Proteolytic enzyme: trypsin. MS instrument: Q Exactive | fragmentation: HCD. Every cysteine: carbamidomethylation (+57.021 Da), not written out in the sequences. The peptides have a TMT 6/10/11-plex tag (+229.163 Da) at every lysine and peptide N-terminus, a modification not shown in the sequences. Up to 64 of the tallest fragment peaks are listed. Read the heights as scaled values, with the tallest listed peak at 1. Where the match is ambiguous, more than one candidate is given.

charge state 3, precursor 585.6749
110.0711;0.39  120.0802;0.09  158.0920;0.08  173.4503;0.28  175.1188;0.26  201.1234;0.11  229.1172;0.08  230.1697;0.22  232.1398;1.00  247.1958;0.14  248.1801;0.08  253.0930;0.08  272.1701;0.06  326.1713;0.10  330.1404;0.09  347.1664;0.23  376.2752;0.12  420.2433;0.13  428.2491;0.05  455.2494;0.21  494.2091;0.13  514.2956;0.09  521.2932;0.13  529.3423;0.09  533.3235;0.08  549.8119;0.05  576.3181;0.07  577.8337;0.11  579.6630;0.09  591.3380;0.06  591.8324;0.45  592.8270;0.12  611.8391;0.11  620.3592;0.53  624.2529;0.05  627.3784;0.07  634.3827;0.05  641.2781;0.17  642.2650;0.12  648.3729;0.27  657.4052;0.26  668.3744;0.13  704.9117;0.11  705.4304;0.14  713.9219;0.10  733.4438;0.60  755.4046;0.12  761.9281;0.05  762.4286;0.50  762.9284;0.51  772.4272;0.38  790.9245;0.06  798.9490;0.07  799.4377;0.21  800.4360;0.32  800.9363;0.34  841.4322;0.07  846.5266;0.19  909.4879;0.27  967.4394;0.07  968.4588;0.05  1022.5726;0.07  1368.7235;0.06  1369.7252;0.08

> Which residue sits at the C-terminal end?
R, that is, arginine.

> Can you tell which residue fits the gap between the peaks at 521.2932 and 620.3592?
Peak-to-peak difference 99.0660; matches valine (V), residue mass 99.0684.

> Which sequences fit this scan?
SFGVLIHDQGIALR
Probability correct: 0.99

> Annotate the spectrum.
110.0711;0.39[imm H]  120.0802;0.09[imm F]  158.0920;0.08[y1-NH3]  173.4503;0.28[n/a]  175.1188;0.26[y1]  201.1234;0.11[n/a]  229.1172;0.08[n/a]  230.1697;0.22[whole tag]  232.1398;1.00[n/a]  247.1958;0.14[n/a]  248.1801;0.08[n/a]  253.0930;0.08[n/a]  272.1701;0.06[n/a]  326.1713;0.10[n/a]  330.1404;0.09[n/a]  347.1664;0.23[n/a]  376.2752;0.12[n/a]  420.2433;0.13[n/a]  428.2491;0.05[n/a]  455.2494;0.21[y8 2+]  494.2091;0.13[n/a]  514.2956;0.09[n/a]  521.2932;0.13[b3]  529.3423;0.09[y5]  533.3235;0.08[n/a]  549.8119;0.05[b8 2+]  576.3181;0.07[n/a]  577.8337;0.11[n/a]  579.6630;0.09[p-H2O 3+]  591.3380;0.06[n/a]  591.8324;0.45[n/a]  592.8270;0.12[n/a]  611.8391;0.11[n/a]  620.3592;0.53[b4]  624.2529;0.05[n/a]  627.3784;0.07[n/a]  634.3827;0.05[n/a]  641.2781;0.17[n/a]  642.2650;0.12[n/a]  648.3729;0.27[n/a]  657.4052;0.26[y6]  668.3744;0.13[n/a]  704.9117;0.11[n/a]  705.4304;0.14[n/a]  713.9219;0.10[n/a]  733.4438;0.60[b5]  755.4046;0.12[y7-NH3]  761.9281;0.05[n/a]  762.4286;0.50[n/a]  762.9284;0.51[n/a]  772.4272;0.38[y7]  790.9245;0.06[n/a]  798.9490;0.07[n/a]  799.4377;0.21[n/a]  800.4360;0.32[n/a]  800.9363;0.34[n/a]  841.4322;0.07[n/a]  846.5266;0.19[b6]  909.4879;0.27[y8]  967.4394;0.07[n/a]  968.4588;0.05[n/a]  1022.5726;0.07[y9]  1368.7235;0.06[n/a]  1369.7252;0.08[n/a]

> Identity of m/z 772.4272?
It is y7 at m/z 772.4272: the last 7 residues (DQGIALR), charge 1+.

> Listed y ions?
y1, y5, y6, y7, y8 and y9.

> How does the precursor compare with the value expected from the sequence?
Using the theoretical m/z of 585.6753, one obtains an error of -0.8 ppm.

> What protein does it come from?
2-Cys peroxiredoxin BAS1, chloroplastic (BAS1, Q96291), residues 182 to 195.